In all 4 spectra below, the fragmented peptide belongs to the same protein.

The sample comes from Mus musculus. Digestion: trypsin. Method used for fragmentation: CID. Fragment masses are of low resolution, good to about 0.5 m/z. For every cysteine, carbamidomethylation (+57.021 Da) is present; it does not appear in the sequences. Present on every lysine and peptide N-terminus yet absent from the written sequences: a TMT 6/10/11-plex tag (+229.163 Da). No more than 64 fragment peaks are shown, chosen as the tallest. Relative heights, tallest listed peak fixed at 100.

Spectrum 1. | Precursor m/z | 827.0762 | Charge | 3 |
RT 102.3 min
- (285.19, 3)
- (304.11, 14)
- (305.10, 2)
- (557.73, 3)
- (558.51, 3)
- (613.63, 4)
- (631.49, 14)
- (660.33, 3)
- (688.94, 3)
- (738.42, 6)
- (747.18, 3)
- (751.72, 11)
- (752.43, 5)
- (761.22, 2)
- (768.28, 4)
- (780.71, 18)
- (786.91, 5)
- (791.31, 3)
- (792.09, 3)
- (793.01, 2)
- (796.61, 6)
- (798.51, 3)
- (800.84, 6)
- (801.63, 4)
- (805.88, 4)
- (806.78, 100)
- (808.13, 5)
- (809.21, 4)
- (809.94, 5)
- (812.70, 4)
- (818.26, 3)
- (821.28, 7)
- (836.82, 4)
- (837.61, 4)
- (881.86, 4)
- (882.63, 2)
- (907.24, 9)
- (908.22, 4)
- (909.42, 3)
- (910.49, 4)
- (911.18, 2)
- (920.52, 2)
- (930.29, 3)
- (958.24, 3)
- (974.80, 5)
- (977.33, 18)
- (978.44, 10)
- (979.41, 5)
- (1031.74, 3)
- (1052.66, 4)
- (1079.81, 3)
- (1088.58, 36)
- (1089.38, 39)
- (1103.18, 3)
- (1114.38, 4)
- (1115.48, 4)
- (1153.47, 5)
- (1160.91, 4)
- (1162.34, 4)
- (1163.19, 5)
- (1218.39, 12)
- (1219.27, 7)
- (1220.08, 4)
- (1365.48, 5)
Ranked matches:
  LLCMCPVDFHGIFQLDER	99%
Peak labels: [(304.11, "y2"), (660.33, "y5"), (920.52, "y7"), (977.33, "y8"), (1114.38, "y9"), (557.73, "y9^2+"), (631.49, "y10^2+"), (688.94, "y11^2+"), (738.42, "y12^2+"), (786.91, "y13^2+"), (747.18, "b4"), (907.24, "b5"), (1218.39, "b8"), (1365.48, "b9"), (751.72, "b10^2+"), (780.71, "b11^2+"), (836.82, "b12^2+"), (910.49, "b13^2+"), (1088.58, "b16^2+"), (908.22, "b5 13C"), (978.44, "y8 13C"), (1219.27, "b8 13C")]

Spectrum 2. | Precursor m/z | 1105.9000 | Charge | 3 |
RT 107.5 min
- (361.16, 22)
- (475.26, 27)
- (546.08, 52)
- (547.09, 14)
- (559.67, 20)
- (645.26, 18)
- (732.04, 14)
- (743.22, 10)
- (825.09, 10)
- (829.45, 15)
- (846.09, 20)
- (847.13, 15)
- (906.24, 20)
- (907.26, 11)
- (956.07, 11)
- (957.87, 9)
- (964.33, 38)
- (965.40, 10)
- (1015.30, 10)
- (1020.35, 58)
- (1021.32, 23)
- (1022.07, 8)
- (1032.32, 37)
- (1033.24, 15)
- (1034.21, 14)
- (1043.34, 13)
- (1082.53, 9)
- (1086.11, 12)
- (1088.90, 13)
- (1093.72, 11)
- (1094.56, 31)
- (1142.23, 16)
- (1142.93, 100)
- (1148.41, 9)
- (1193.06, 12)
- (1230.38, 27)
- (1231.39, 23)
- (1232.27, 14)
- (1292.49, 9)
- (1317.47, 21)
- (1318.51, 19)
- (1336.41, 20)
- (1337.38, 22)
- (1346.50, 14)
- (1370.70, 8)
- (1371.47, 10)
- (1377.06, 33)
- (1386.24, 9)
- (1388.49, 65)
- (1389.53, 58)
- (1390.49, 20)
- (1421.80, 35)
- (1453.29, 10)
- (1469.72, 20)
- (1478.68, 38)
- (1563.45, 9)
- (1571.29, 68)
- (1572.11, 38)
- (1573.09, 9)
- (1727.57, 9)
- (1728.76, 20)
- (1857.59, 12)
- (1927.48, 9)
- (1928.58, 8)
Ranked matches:
  LITWYNPLSAPELELDQAGENSVANWR	99%
Peak labels: [(361.16, "y2"), (475.26, "y3"), (546.08, "y4"), (645.26, "y5"), (732.04, "y6"), (846.09, "y7"), (1032.32, "y9"), (1346.50, "y12"), (964.33, "y17^2+"), (1148.41, "y21^2+"), (743.22, "b4"), (906.24, "b5"), (1020.35, "b6"), (1230.38, "b8"), (1317.47, "b9"), (1388.49, "b10"), (1727.57, "b13"), (1142.93, "b18^2+"), (1292.49, "b21^2+"), (1336.41, "b22^2+"), (1478.68, "b25^2+"), (1571.29, "b26^2+"), (1015.30, "y9-17"), (1043.34, "y19^2+ or b16^2+"), (547.09, "y4 13C"), (907.26, "b5 13C"), (1021.32, "b6 13C"), (1033.24, "y9 13C"), (1318.51, "b9 13C"), (1389.53, "b10 13C")]

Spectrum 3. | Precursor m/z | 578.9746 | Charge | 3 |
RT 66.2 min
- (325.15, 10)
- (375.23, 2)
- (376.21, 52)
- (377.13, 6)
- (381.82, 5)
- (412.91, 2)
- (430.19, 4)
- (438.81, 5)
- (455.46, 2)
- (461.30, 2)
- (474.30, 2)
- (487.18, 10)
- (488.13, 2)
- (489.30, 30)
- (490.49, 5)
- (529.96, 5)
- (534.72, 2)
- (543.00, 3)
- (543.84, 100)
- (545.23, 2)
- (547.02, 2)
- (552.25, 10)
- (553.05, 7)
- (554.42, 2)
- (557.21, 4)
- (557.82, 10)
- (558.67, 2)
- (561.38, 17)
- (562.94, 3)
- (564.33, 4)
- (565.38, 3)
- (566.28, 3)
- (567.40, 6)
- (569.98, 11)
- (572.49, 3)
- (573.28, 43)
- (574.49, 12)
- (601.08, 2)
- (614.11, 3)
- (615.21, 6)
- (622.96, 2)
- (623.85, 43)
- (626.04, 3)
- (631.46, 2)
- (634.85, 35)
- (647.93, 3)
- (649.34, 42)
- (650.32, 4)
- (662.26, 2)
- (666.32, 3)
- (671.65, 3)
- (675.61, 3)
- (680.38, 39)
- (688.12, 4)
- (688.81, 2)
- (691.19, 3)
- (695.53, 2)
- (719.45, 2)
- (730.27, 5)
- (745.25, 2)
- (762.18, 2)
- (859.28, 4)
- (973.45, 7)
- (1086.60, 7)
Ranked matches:
  DEQGAENLCIK	99%
Peak labels: [(376.21, "y1"), (489.30, "y2"), (649.34, "y3"), (325.15, "y3^2+"), (438.81, "y5^2+"), (567.40, "y8^2+"), (730.27, "b5"), (859.28, "b6"), (973.45, "b7"), (487.18, "b7^2+"), (1086.60, "b8"), (543.84, "b8^2+"), (623.85, "b9^2+"), (680.38, "b10^2+"), (573.28, "p-18^3+"), (377.13, "y1 13C"), (490.49, "y2 13C"), (650.32, "y3 13C")]

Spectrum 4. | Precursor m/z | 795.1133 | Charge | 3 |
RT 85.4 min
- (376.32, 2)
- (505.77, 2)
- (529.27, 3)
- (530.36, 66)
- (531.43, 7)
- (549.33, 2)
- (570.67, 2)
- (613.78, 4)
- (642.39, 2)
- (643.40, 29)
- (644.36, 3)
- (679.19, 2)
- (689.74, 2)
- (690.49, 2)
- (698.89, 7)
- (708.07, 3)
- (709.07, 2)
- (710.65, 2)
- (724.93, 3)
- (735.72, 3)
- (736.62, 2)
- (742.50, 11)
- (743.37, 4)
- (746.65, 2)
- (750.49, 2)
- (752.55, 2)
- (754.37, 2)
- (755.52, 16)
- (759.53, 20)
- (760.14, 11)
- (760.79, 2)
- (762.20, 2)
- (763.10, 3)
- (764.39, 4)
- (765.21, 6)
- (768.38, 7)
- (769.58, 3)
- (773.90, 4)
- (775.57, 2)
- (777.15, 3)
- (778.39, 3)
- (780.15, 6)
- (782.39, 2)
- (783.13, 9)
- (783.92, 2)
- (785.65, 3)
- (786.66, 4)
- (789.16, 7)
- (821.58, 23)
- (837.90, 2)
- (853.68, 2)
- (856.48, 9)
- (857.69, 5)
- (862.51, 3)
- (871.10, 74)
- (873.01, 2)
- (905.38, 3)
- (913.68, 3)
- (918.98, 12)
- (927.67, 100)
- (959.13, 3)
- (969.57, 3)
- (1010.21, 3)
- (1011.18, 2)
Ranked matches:
  ISVTNEHSESTLNVLPGK	99%
Peak labels: [(376.32, "y1"), (530.36, "y3"), (643.40, "y4"), (742.50, "y5"), (856.48, "y6"), (969.57, "y7"), (529.27, "b3"), (764.39, "b12^2+"), (821.58, "b13^2+"), (871.10, "b14^2+"), (927.67, "b15^2+"), (755.52, "b12-18^2+"), (531.43, "y3 13C"), (644.36, "y4 13C"), (743.37, "y5 13C")]

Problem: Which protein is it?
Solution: Phosphatidylinositol 4-kinase alpha (Pi4ka, E9Q3L2).